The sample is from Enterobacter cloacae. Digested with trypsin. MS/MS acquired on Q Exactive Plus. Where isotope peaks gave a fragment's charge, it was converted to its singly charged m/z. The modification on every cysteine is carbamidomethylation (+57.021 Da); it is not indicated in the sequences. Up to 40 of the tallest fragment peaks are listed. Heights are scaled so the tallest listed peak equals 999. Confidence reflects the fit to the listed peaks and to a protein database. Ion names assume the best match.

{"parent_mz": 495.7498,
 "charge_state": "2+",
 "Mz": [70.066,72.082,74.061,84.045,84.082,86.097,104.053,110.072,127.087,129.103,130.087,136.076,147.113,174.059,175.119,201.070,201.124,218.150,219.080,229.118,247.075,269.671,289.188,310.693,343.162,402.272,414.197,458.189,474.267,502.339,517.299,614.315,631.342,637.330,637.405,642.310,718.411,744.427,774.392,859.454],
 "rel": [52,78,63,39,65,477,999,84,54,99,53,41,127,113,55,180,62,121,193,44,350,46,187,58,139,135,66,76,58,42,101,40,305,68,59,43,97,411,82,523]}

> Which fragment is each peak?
{"y1": 147.113, "y2": 218.150, "y3": 289.188, "y4": 402.272, "y5": 517.299, "y6": 631.342, "y7": 744.427, "y8": 859.454, "b2": 247.075, "y1-H2O": 129.103, "y1-NH3": 130.087, "y2-NH3": 201.124, "y6-NH3": 614.315, "a2": 219.080, "int. DL": 229.118, "int. DLN": 343.162, "int. NDLA": 414.197, "int. DLND": 458.189, "K-NH3 immonium": 84.082, "L/I immonium": 86.097, "M immonium": 104.053}

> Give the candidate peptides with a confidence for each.
MDLNDLAAK (confident, 99%)

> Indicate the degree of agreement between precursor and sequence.
-0.1 ppm, based on a calculated m/z of 495.7499.

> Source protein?
Aspartate aminotransferase family protein (HWQ14_12710, A0A7H8UEV8), residues 221 to 229.